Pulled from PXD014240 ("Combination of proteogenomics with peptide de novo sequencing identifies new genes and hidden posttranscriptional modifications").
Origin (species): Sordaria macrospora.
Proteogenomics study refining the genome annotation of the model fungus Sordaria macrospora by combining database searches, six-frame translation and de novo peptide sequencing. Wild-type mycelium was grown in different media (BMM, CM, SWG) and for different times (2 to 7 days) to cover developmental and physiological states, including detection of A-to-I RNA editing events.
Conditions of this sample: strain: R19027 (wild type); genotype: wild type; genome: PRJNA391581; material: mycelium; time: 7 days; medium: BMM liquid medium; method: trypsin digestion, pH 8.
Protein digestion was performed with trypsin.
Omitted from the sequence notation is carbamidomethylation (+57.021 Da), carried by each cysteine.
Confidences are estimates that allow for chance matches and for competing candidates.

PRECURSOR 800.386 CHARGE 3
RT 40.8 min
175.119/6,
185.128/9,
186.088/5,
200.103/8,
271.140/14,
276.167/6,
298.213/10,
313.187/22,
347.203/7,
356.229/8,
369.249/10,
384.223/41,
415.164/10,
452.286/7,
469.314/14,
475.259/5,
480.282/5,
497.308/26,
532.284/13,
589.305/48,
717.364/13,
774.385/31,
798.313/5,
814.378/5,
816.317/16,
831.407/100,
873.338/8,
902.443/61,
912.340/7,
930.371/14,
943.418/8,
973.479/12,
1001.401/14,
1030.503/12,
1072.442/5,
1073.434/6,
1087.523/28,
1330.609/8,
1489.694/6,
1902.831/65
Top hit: IAQALPGMEGTGGEGGAAGGQGGGAATR
ID confidence: very strong, 99%
Intensity explained: 83%
Neutral mass: 2398.136 Da
Residues whose order the peaks leave open: I1-A2, P6-T11, G12-E14, G24-A25
Peak annotations: [(831.407, "y10"), (1902.831, "y23"), (902.443, "y11"), (589.305, "y7"), (384.223, "b4"), (774.385, "y9"), (1087.523, "y14"), (497.308, "b5"), (313.187, "b3"), (469.314, "a5"), (271.140, "internal-AQA"), (532.284, "y6"), (717.364, "y8"), (973.479, "y12"), (1030.503, "y13"), (415.164, "internal-PGME"), (185.128, "b2"), (200.103, "internal-AQ"), (1330.609, "y17"), (356.229, "a4"), (347.203, "y3"), (276.167, "y2"), (175.119, "y1"), (186.088, "internal-GQ"), (475.259, "y5"), (814.378, "y10-NH3"), (480.282, "b5-NH3")]